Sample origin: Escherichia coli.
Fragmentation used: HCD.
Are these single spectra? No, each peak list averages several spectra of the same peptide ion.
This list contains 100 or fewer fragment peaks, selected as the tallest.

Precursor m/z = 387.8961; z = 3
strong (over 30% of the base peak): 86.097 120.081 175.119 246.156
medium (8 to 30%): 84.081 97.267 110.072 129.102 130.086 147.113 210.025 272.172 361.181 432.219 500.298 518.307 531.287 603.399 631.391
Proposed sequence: RFITLVADAR (confident)
Chemical formula: C52H88N16O14 | Matched intensity: 72% | Source protein: Protease 4 (sppA, P08395) | Species: Escherichia coli | Order not shown by the fragments: R1-T4
Assigned peaks:
- 175.12: y1 +R
- 246.16: y2 +A
- 361.18: y3 +D
- 432.22: y4 +A
- 531.29: y5 +V
- 518.31: b4
- 631.39: b5 +L
- 500.30: b4-H2O
- 603.40: a5
- 86.10: immonium L/I
- 120.08: immonium F